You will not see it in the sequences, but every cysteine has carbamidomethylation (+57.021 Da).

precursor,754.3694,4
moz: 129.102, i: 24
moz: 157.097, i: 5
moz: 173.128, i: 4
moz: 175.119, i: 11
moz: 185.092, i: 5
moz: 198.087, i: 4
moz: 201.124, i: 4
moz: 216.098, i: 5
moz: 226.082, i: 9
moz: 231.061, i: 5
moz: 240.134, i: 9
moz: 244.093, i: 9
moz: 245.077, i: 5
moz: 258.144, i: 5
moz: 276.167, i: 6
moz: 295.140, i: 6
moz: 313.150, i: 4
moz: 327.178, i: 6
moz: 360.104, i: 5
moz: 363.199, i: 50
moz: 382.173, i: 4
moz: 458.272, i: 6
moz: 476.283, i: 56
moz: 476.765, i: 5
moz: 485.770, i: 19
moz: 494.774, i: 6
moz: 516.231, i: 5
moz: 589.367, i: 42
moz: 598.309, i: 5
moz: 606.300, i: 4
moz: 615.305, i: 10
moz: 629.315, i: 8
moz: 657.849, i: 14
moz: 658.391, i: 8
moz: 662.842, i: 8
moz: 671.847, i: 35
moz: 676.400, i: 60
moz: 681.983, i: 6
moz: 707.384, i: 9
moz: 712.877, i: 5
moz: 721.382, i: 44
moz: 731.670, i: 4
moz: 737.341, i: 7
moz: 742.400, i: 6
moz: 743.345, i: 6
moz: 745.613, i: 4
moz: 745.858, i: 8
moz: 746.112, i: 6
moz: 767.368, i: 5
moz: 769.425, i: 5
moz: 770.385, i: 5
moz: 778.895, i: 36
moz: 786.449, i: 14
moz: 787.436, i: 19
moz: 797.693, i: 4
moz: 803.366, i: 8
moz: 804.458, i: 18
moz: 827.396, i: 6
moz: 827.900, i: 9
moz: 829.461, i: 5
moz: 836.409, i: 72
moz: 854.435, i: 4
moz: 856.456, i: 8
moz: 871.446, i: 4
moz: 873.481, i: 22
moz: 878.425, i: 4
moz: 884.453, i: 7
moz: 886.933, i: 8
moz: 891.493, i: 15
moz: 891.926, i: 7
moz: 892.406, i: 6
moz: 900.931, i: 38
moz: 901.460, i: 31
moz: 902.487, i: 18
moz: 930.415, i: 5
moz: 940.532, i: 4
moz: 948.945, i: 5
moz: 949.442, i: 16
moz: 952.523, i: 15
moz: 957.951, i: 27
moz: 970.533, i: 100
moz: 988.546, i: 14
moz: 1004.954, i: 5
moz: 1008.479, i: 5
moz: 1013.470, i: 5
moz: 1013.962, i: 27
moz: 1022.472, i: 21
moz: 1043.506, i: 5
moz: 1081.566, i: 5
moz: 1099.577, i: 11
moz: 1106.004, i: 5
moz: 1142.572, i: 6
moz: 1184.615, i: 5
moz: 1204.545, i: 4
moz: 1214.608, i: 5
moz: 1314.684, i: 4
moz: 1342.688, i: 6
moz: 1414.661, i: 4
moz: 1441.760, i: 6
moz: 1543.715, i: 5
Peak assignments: int(SL-CO) 173.128, y1 175.119, b3-H2O++ 185.092, int(SQ-H2O) 198.087, int(SL) 201.124, int(SQ) 216.098, int(DD) 231.061, b2-H2O 240.134, int(DE) 245.077, b2 258.144, y2 276.167, int(PSQ-H2O) 295.140, int(PSQ) 313.150, int(DDE) 360.104, y3 363.199, y4-H2O 458.272, y4 476.283, y9-H2O++ 485.770, y9++ 494.774, b4 516.231, y5 589.367, b10-H2O++ 606.300, b10++ 615.305, b5 629.315, y6-H2O 658.391, b11-H2O++ 662.842, b11++ 671.847, y6 676.400, b12++ 721.382, b6 742.400, b13-NH3++ 770.385, b13++ 778.895, y7-H2O 786.449, y7-NH3 787.436, y7 804.458, b14-H2O++ 827.396, b14-NH3++ 827.900, b14++ 836.409, b7 871.446, y8-H2O 873.481, y8 891.493, b15-H2O++ 891.926, b15++ 900.931, b16++ 949.442, y9-H2O 970.533, y9 988.546, b17-H2O++ 1004.954, b17++ 1013.962, y10-H2O 1099.577, b19++ 1106.004, b9 1142.572, b21-H2O++ 1204.545, y11 1214.608, a11 1314.684, b11 1342.688, b12 1441.760
Matches:
1) KEEELIERDSLVDDEN(-17.03)EPSQSLISTR: medium, 75%

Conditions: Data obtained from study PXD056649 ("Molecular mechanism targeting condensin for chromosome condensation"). Sample organism: Saccharomyces cerevisiae. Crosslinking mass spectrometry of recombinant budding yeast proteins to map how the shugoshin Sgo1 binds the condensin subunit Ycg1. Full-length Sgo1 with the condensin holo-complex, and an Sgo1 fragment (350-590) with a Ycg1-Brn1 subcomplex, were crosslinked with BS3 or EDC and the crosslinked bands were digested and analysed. Purified proteins crosslinked with BS3 (or EDC/NHS), resolved by SDS-PAGE, bands reduced, alkylated, digested with GluC plus trypsin or trypsin only; EASY-Spray 50 cm C18 nanoLC, Orbitrap Fusion Lumos, high/high MS and MS2 in Orbitrap. Recorded for this sample: material: recombinant full-length Sgo1 with condensin holo-complex; treatment: BS3 crosslinking; extract: gel band, GluC then trypsin digest. Proteolytic enzyme: trypsin. Tandem mass spectra were obtained on Orbitrap Fusion Lumos.